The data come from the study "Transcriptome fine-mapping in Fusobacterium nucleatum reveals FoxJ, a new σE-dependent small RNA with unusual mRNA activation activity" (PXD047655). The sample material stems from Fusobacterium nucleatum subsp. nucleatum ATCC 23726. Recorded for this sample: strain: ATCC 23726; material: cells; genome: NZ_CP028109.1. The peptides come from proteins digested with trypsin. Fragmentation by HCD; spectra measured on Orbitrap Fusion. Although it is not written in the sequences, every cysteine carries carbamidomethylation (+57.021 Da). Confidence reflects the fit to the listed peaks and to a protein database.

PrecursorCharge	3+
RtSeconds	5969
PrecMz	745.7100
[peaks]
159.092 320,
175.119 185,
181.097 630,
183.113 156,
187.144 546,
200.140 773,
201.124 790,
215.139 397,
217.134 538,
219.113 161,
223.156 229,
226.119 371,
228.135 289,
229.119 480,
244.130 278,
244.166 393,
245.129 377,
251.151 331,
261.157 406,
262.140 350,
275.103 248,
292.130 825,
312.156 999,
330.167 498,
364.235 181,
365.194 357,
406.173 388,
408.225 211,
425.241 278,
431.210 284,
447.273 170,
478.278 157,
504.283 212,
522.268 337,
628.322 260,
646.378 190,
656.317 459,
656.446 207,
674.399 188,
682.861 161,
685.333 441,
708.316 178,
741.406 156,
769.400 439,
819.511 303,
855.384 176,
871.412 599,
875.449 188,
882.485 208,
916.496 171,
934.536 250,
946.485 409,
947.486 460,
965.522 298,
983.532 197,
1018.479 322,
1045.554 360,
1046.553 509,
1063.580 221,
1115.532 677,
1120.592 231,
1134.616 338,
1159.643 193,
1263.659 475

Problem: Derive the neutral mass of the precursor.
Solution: Using (m/z − 1.00728) × 3, the mass is 2234.108 Da.

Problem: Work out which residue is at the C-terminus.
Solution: Lysine [K].

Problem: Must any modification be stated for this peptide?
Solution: No modifications to list.

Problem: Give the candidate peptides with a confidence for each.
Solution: YQNLHILTHPFWYNFNK [almost certain, 99%]

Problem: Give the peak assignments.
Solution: b2 = 292.130 | y8 = 1115.532 | y6 = 871.412 | b5 = 656.317 | y5 = 685.333 | b6 = 769.400 | y2 = 261.157 | b3 = 406.173 | int(NLH) = 365.194 | y4 = 522.268 | y7 = 1018.479 | imm(W) = 159.092 | b8-H2O = 965.522 | int(PFW) = 431.210 | y2-NH3 = 244.130 | a5 = 628.322 | b2-NH3 = 275.103 | b9 = 1120.592 | y3 = 408.225 | b7 = 882.485 | b8 = 983.532 | int(LHI) = 364.235 | int(PFWYN) = 708.316 | int(PFWYNF) = 855.384 | b11 2+ = 682.861 | int(NLHI) = 478.278 | a6 = 741.406
Likely interfering peptide: DLTIVANDTGLIDK, charge 2, m/z 744.40; its peaks: b2 = 229.119 | y2 = 262.140 | b3 = 330.167 | y6 = 646.378 | y8 = 875.449 | y9 = 946.485 | y10 = 1045.554